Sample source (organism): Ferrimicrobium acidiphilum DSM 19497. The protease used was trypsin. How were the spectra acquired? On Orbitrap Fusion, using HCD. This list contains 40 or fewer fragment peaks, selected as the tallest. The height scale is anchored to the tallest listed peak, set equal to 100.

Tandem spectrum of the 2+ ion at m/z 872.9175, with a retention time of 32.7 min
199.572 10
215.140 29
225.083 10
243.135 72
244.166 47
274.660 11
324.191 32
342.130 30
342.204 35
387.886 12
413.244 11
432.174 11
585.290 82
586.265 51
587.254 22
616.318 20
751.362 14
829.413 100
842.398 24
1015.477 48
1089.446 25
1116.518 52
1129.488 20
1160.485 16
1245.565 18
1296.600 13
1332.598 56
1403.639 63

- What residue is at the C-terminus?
  Lysine, written K.

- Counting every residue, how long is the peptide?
  Residues: 16.

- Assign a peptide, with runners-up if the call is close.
  1. ELVASETGQ[+0.9840]PFPQ[+0.9840]DPK, probability 0.98

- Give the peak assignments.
  829.413: y7
585.290: y5
243.135: b2
1403.639: y13
1332.598: y12
1116.518: y10
1015.477: y9
244.166: y2
342.204: b3
324.191: b3-H2O
342.130: PQ[+0.9840]D internal
215.140: a2
1245.565: y11
413.244: b4

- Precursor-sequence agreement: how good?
  By calculation the m/z is 872.9174, which means an error of +0.1 ppm.